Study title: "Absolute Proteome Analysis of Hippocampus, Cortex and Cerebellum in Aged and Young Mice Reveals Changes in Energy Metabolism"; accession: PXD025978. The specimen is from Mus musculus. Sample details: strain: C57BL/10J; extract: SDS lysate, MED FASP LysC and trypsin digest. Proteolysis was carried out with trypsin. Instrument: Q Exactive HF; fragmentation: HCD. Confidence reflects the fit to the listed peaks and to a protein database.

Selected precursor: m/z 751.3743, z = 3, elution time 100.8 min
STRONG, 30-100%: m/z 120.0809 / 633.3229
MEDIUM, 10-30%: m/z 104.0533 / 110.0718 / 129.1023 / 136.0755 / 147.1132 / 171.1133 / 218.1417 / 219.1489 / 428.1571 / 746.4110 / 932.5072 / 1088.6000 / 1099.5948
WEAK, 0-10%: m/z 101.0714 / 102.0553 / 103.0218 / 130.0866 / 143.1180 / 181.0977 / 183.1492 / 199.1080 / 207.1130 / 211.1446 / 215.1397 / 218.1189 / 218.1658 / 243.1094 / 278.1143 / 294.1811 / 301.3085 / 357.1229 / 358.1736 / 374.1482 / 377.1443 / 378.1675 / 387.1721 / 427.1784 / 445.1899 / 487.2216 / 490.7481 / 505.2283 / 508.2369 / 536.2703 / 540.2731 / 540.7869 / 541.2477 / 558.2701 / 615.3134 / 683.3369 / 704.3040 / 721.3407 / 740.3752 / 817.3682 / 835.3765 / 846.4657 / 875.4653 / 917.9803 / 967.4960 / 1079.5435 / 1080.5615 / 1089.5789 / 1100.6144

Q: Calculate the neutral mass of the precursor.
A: A neutral mass of 2251.101 Da follows from (m/z − 1.00728) × 3.

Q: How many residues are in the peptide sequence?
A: The peptide is 20 residues long.

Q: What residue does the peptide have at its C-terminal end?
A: Lysine, written K.

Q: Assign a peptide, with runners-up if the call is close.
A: QNMAIYNPTMGVSVLPPYEK
Match confidence: 99%

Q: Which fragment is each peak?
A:
147.1132 y1
536.2703 y4
633.3229 y5
746.4110 y6
932.5072 y8
1088.6000 y10
243.1094 b2
374.1482 b3
445.1899 b4
558.2701 b5
721.3407 b6
835.3765 b7
129.1023 y1-H2O
130.0866 y1-NH3
615.3134 y5-H2O
357.1229 b3-NH3
427.1784 b4-H2O
428.1571 b4-NH3
541.2477 b5-NH3
704.3040 b6-NH3
817.3682 b7-H2O
101.0714 a1
171.1133 internal PT-CO
181.0977 internal PT-H2O
183.1492 internal LP-CO
199.1080 internal PT
211.1446 internal LP
278.1143 internal YN
358.1736 internal PPY
387.1721 internal PTMG
487.2216 internal PPYE
102.0553 imm(E)
104.0533 imm(M)
136.0755 imm(Y)

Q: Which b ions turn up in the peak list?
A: b2, b3, b4, b5, b6 and b7.

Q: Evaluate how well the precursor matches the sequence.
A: Taking 751.3745 as the calculated m/z, the error equals -0.3 ppm.

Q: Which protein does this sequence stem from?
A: Nectin-1 (Nectin1, Q9JKF6), residues 76 to 95.

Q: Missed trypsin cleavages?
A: None present.